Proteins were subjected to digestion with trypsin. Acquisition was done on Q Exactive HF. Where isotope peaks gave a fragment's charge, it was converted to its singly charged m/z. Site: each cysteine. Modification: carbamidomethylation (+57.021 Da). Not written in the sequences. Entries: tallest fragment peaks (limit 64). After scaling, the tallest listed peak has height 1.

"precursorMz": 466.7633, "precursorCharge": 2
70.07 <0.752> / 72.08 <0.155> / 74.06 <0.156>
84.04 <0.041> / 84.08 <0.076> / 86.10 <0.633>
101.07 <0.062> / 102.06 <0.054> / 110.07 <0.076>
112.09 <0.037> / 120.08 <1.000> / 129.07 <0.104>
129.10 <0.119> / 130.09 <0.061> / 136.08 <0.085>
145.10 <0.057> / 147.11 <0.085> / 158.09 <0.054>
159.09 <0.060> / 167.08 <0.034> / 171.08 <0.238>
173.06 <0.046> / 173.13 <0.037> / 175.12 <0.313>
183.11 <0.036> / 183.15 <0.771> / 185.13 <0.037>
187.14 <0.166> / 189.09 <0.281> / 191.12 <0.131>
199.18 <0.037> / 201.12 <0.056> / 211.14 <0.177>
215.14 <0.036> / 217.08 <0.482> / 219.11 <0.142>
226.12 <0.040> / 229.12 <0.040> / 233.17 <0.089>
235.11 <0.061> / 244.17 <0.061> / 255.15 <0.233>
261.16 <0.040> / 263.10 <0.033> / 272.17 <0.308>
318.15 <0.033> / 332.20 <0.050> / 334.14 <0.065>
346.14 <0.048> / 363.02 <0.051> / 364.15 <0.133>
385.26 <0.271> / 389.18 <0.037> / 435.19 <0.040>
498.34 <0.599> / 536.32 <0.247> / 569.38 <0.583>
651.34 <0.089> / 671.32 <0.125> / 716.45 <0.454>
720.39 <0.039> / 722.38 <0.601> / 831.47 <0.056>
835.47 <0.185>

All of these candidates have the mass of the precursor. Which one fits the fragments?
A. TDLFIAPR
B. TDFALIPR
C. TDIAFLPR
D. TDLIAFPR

Choice B, TDFALIPR.

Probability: 0.99
Fragment matches: 120.08 = imm F, 183.15 = internal IP-CO, 70.07 = imm P, 86.10 = imm L/I, 498.34 = y4, 569.38 = y5, 217.08 = b2, 716.45 = y6, 175.12 = y1, 272.17 = y2, 189.09 = a2, 385.26 = y3, 255.15 = y2-NH3, 211.14 = internal IP, 74.06 = a1, 219.11 = internal FA, 364.15 = b3, 191.12 = internal FA-CO, 334.14 = internal DFA, 235.11 = internal DF-CO, 831.47 = y7, 158.09 = y1-NH3, 332.20 = internal FAL, 346.14 = b3-H2O, 435.19 = b4, 112.09 = imm R-NH3, 185.13 = internal AL, 263.10 = internal DF